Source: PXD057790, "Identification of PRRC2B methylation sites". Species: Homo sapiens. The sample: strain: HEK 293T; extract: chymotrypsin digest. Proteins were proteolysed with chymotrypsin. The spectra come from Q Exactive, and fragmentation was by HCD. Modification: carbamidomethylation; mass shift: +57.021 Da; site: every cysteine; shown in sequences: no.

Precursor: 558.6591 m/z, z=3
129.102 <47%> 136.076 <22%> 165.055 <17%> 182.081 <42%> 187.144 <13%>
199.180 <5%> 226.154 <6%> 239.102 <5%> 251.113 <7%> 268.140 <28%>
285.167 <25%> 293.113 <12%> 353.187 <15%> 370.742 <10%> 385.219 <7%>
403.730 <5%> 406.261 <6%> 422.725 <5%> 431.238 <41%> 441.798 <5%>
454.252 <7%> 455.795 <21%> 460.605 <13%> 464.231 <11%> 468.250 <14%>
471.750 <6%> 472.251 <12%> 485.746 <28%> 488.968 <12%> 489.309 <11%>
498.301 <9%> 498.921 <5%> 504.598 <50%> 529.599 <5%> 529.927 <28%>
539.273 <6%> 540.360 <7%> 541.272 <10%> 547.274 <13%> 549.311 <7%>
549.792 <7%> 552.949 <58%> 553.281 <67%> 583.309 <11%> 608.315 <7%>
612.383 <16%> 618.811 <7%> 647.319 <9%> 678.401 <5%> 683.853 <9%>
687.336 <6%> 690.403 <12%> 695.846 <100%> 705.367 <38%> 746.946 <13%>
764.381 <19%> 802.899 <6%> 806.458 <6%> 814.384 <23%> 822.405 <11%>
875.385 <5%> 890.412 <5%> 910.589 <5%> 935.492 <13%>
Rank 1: RVEVKKAVPKEDIY
Probability: 99%
Modified residues: none | Mass error: +2.5 ppm | Backbone bonds with an ion: 7 of 13 | Measured neutral mass: 1672.955 Da | Order not shown by the fragments: R1-E3, V4-K5, P9-D12
Assignments: 136.076 (immonium Y); 182.081 (y1); 370.742 (b6^2); 385.219 (b3); 406.261 (b7^2); 455.795 (b8^2); 612.383 (b5); 690.403 (b12^2); 746.946 (b13^2); 764.381 (y6); 910.589 (b8)